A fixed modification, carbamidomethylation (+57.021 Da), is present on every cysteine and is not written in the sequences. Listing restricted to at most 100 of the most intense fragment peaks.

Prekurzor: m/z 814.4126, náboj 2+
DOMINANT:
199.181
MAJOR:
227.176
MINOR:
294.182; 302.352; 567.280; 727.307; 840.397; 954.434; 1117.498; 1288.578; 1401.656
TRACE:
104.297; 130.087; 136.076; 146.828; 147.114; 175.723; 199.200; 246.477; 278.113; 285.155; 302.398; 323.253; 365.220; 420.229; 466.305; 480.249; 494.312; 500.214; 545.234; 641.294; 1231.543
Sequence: IILGNYNLCSDAFK
Confidence: 99%
Other possibilities: none
Calculated monoisotopic mass: 1626.8076 Da
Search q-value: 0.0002
Observed mass: 1626.811 Da
Fragment ions:
mz,ion
147.114,y1
294.182,y2
365.220,y3
480.249,y4
567.280,y5
727.307,y6
840.397,y7
954.434,y8
1117.498,y9
1231.543,y10
1288.578,y11
1401.656,y12
227.176,b2
130.087,y1-NH3
199.181,a2
278.113,NY internal
285.155,LGN internal
136.076,imm(Y)

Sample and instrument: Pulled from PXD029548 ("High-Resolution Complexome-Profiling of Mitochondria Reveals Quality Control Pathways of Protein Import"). The sample material stems from Saccharomyces cerevisiae. Complexome profiling of yeast mitochondria: digitonin-solubilised mitochondrial protein assemblies were separated by blue native gel electrophoresis, the gel lane was cryo-sliced into 0.3 mm slices and each slice was analysed by quantitative LC-MS to build abundance-mass profiles for the mitochondrial proteome. The profiles were used to find assemblies and quality-control factors at the protein import gate. Conditions of this sample: material: isolated mitochondria; extract: digitonin-solubilised protein complexes, blue native gel slice; fraction: gel slice 113. The enzyme used for digestion was trypsin. The instrument was Orbitrap Exploris 480.